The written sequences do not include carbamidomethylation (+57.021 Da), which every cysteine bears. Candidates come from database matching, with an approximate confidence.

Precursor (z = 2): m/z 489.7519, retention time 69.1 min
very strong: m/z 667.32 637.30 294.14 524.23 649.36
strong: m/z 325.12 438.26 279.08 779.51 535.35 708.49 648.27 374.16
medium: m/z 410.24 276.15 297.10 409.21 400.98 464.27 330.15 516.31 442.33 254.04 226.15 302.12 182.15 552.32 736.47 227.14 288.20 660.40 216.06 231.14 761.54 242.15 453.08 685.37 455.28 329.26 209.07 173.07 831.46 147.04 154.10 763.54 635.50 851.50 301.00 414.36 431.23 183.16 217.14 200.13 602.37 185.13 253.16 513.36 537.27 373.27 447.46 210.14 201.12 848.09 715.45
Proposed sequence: QAAALDDFK (99%)
Modified residues: none
Elemental formula: C43H67N11O15
Monoisotopic mass: 977.4818 Da
Error: +7.6 ppm
Neutral mass: 977.489 Da
Residues the ladder does not order: Q1-A2
Marked peaks:
| m/z | ion |
|---|---|
| 667.32 | b_7-H2O |
| 637.30 | y_5 |
| 294.14 | y_2 |
| 524.23 | y_4 |
| 325.12 | b_4-NH3 |
| 438.26 | b_5-NH3 |
| 779.51 | y_7 |
| 708.49 | y_6 |
| 276.15 | y_2-H2O |
| 409.21 | y_3 |
| 254.04 | b_3-NH3 |
| 182.15 | b_2-H2O |
| 552.32 | b_6-H2O |
| 685.37 | b_7 |
| 455.28 | b_5 |
| 147.04 | y_1 |
| 200.13 | b_2 |
| 253.16 | b_3-H2O |

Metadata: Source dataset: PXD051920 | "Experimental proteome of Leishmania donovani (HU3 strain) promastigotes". The origin of the sample is Leishmania donovani. Conditions of this sample: strain: HU3; material: promastigote cells; time: mid-logarithmic growth phase; medium: RPMI with 10% fetal bovine serum and hemin. Digestion protease: trypsin. MS used: LTQ Orbitrap Velos. Low-resolution MS/MS; allow 0.5 m/z on fragment masses.